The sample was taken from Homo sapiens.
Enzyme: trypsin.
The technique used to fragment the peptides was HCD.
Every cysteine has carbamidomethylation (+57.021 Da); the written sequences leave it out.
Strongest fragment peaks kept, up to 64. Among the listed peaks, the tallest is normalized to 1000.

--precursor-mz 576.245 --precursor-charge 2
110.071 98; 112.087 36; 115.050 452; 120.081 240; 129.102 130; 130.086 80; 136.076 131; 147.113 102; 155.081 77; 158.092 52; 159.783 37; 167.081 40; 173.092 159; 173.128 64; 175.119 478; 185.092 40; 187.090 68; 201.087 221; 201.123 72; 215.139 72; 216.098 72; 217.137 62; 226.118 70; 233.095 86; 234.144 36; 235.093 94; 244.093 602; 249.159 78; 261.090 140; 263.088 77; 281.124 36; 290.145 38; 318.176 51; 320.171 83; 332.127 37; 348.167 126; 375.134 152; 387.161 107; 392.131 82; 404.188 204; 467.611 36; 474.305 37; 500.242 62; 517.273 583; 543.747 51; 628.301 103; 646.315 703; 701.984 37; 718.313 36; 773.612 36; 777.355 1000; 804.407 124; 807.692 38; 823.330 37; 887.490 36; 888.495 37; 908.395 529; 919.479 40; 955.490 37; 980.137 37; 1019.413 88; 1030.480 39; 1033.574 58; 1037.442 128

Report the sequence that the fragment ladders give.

The precursor at m/z 576.245 with charge 2+ has a neutral mass of 1150.475 Da.

Reading from the C-terminal end, the y series starts at water plus a proton (19.018):
y1 175.119: +156.101 = R
y2 290.145: +115.026 = D
y3 404.188: +114.043 = N
y4 517.273: +113.085 = L/I
y5 646.315: +129.042 = E
y6 777.355: +131.040 = M
y7 908.395: +131.040 = M
y8 1037.442: +129.047 = E
From: last y ion; to: whole peptide (MH+); difference: 114.04 = a gap consistent with N, or G + G

Starting from a proton (1.007), the b series reads from the N-terminus:
b(n) 115.050: +114.043 = a gap consistent with N, or G + G
b(n) 244.093: +129.043 = E
b(n) 375.134: +131.041 = M

The steps fix <gap 114.043>EMMELNDR, where a mass stands for residues that they leave open. Read L as L or I.

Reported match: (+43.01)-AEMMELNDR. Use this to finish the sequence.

(+43.01)-A weighs 114.043, for the gap of 114.043.
Whole peptide: calculated 1150.475 Da, measured 1150.475.

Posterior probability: 0.99
Ions assigned: 777.355 (y6), 646.315 (y5), 244.093 (b2), 517.273 (y4), 908.395 (y7), 175.119 (y1), 115.050 (b1), 404.188 (y3), 375.134 (b3), 261.090 (internal-EM), 1037.442 (y8), 387.161 (y3-NH3), 628.301 (y5-H2O), 235.093 (internal-MM-CO), 233.095 (internal-EM-CO), 392.131 (internal-EMM), 263.088 (internal-MM), 216.098 (a2), 500.242 (y4-NH3), 158.092 (y1-NH3), 290.145 (y2), 112.087 (Imm-R-NH3)